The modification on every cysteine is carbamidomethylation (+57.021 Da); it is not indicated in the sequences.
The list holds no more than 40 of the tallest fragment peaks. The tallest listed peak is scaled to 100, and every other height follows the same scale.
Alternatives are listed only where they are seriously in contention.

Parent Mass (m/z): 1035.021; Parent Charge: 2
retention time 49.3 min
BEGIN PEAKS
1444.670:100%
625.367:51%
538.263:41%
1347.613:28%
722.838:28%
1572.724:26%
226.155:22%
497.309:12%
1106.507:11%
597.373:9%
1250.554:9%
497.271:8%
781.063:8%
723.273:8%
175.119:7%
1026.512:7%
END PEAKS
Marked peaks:
175.119: y1
538.263: y4
1106.507: y10
1250.554: y12
1347.613: y13
1444.670: y14
722.838: y14++
1572.724: y16
226.155: b2
497.309: b5
625.367: b7
597.373: a7
1026.512: precursor-NH3++
497.271: int PTGLGA
First choice: KPTGLGAPPSGPPSTADAYER (probable)
Formula: C90H141N25O31 | Monoisotopic mass: 2068.0225 Da | Bonds covered: 8 of 20 | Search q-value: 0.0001 | Taxon: Cajanus cajan

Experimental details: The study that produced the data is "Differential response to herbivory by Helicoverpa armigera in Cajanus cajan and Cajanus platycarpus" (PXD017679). Source organism: Cajanus cajan. Leaf protein extraction, FASP digestion with trypsin, C18 stage-tip cleanup, LC-MS/MS on Q Exactive HF. Experimental condition: material: leaf. The protease here was trypsin. The instrument in this experiment was Q Exactive HF.